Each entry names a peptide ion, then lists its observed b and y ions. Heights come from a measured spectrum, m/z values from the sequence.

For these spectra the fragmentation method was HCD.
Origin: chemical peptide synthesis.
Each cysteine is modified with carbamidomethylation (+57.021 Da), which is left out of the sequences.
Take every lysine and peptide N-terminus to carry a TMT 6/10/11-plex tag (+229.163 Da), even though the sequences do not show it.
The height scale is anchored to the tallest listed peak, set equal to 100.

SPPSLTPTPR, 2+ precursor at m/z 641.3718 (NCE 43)
```text
m/z 175.119: 23.0 [y1]
m/z 272.172: 34.0 [y2]
m/z 317.202: 100.0 [b1]
m/z 373.219: 2.0 [y3]
m/z 414.255: 4.0 [b2]
m/z 434.748: 7.0 [y8(2+)]
m/z 470.272: 27.0 [y4]
m/z 483.274: 13.0 [y9(2+)]
m/z 571.320: 9.0 [y5]
m/z 598.340: 22.0 [b4]
m/z 684.404: 8.0 [y6]
m/z 711.424: 18.0 [b5]
m/z 771.436: 12.0 [y7]
m/z 812.472: 13.0 [b6]
m/z 868.489: 21.0 [y8]
m/z 965.541: 33.0 [y9]
m/z 1010.572: 2.0 [b8]
```

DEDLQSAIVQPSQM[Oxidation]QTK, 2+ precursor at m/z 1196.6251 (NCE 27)
```text
m/z 345.197: 16.0 [b1]
m/z 376.276: 20.0 [y1]
m/z 474.240: 12.0 [b2]
m/z 477.323: 12.0 [y2]
m/z 589.267: 60.0 [b3]
m/z 605.382: 12.0 [y3]
m/z 702.351: 20.0 [b4]
m/z 752.417: 8.0 [y4]
m/z 830.409: 32.0 [b5]
m/z 917.441: 16.0 [b6]
m/z 988.478: 32.0 [b7]
m/z 1064.561: 100.0 [y7]
m/z 1101.562: 52.0 [b8]
m/z 1192.619: 40.0 [y8]
m/z 1200.631: 64.0 [b9]
m/z 1291.688: 20.0 [y9]
m/z 1328.690: 64.0 [b10]
m/z 1404.772: 8.0 [y10]
m/z 1562.841: 4.0 [y12]
```

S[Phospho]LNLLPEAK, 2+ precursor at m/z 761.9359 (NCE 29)
```text
m/z 376.276: 15.0 [y1]
m/z 397.169: 14.0 [b1]
m/z 447.313: 18.0 [y2]
m/z 576.355: 3.0 [y3]
m/z 624.296: 9.0 [b3]
m/z 673.408: 100.0 [y4]
m/z 737.380: 17.0 [b4]
m/z 786.492: 24.0 [y5]
m/z 850.464: 41.0 [b5]
m/z 899.576: 9.0 [y6]
m/z 1013.619: 10.0 [y7]
m/z 1076.559: 3.0 [b7]
m/z 1126.703: 8.0 [y8]
m/z 1147.596: 2.0 [b8]
```

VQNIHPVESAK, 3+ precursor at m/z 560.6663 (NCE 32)
```text
m/z 329.239: 7.0 [b1]
m/z 376.276: 29.0 [y1]
m/z 411.245: 51.0 [b5(2+)]
m/z 430.258: 61.0 [y6(2+)]
m/z 447.313: 16.0 [y2]
m/z 457.297: 7.0 [b2]
m/z 459.772: 8.0 [b6(2+)]
m/z 498.787: 8.0 [y7(2+)]
m/z 509.306: 21.0 [b7(2+)]
m/z 534.345: 45.0 [y3]
m/z 571.340: 44.0 [b3]
m/z 573.827: 12.0 [b8(2+)]
m/z 617.343: 4.0 [b9(2+)]
m/z 663.387: 87.0 [y4]
m/z 684.424: 100.0 [b4]
m/z 762.456: 24.0 [y5]
m/z 821.483: 74.0 [b5]
m/z 859.509: 99.0 [y6]
m/z 996.568: 4.0 [y7]
```

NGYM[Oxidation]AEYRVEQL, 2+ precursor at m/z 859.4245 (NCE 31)
```text
m/z 260.160: 14.0 [y2]
m/z 344.213: 45.0 [b1]
m/z 389.203: 5.0 [y3]
m/z 401.235: 19.0 [b2]
m/z 564.298: 34.0 [b3]
m/z 615.792: 11.0 [b8(2+)]
m/z 644.373: 8.0 [y5]
m/z 665.327: 4.0 [b9(2+)]
m/z 711.333: 10.0 [b4]
m/z 729.848: 29.0 [b10(2+)]
m/z 782.370: 11.0 [b5]
m/z 793.877: 28.0 [b11(2+)]
m/z 807.436: 100.0 [y6]
m/z 911.413: 41.0 [b6]
m/z 936.479: 10.0 [y7]
m/z 1007.516: 17.0 [y8]
m/z 1154.551: 6.0 [y9]
m/z 1374.636: 7.0 [y11]
```